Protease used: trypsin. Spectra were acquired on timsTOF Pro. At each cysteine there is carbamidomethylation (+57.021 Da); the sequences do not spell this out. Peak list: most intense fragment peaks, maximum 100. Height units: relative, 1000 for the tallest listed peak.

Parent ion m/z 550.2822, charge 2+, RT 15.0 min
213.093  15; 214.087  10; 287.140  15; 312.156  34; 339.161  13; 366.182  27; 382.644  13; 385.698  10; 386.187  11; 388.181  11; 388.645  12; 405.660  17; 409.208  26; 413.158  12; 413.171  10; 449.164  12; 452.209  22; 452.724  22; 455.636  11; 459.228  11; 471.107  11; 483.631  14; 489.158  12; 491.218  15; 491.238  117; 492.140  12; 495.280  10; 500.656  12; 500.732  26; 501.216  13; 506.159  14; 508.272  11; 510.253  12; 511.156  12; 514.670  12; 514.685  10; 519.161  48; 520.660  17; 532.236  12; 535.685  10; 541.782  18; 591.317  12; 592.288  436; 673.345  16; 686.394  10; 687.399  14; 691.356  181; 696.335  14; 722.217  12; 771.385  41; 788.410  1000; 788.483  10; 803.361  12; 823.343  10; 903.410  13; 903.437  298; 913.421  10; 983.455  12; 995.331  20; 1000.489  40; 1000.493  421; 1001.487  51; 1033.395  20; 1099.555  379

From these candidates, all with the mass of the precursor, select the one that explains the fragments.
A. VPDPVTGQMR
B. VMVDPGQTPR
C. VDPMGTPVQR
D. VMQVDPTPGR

Selected: A, VPDPVTGQMR.

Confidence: firm
Matched peaks:
| m/z | ion |
|---|---|
| 312.16 | b3 |
| 385.70 | y7-H2O²⁺ |
| 409.21 | b4 |
| 491.24 | y4 |
| 508.27 | b5 |
| 510.25 | internal PDPVT |
| 591.32 | b6-H2O |
| 592.29 | y5 |
| 673.35 | y6-H2O |
| 691.36 | y6 |
| 771.39 | y7-NH3 |
| 788.41 | y7 |
| 903.44 | y8 |
| 983.46 | y9-NH3 |
| 1000.49 | y9 |
| 1001.49 | y9 iso1 |
| 1099.56 | precursor |